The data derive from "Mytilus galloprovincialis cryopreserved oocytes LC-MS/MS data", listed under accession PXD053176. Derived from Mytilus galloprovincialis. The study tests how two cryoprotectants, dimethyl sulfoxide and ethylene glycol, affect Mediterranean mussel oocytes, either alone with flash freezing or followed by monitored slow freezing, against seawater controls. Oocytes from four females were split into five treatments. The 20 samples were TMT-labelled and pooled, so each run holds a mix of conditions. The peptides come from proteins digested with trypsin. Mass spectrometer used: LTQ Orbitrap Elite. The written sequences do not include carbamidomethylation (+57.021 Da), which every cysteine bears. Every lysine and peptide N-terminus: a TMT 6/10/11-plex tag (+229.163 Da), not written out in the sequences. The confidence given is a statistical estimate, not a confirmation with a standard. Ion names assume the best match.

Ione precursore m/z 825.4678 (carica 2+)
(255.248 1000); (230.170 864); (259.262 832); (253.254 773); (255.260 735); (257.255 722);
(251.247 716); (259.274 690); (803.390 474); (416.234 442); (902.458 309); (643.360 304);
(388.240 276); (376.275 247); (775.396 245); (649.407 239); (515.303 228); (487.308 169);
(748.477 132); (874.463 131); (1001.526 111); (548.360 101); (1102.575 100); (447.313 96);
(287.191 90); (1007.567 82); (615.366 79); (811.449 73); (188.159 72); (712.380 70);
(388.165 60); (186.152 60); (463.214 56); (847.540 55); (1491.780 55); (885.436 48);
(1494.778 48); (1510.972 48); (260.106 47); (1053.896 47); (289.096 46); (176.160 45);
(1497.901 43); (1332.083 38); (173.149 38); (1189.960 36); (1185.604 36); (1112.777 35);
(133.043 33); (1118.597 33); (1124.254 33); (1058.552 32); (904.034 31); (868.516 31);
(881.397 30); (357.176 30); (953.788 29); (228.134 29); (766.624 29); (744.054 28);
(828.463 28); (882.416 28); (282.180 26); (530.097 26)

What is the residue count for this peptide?
11 residues long.

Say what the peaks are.
230.170 intact tag | 803.390 b_5 | 416.234 b_2 | 902.458 b_6 | 643.360 b_4 | 388.240 a_2 | 376.275 y_1 | 775.396 a_5 | 649.407 y_4 | 515.303 b_3 | 487.308 a_3 | 748.477 y_5 | 874.463 a_6 | 1001.526 b_7 | 548.360 y_3 | 1102.575 b_8 | 447.313 y_2 | 287.191 b_1 | 1007.567 y_7 | 615.366 a_4 | 388.165 VQC internal | 847.540 y_6 | 885.436 b_6-17 | 1185.604 b_9-18 | 133.043 imm. C(cam) | 1118.597 y_8-17 | 357.176 EVQ internal

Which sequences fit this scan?
* GEVQCVVTTAK (99%)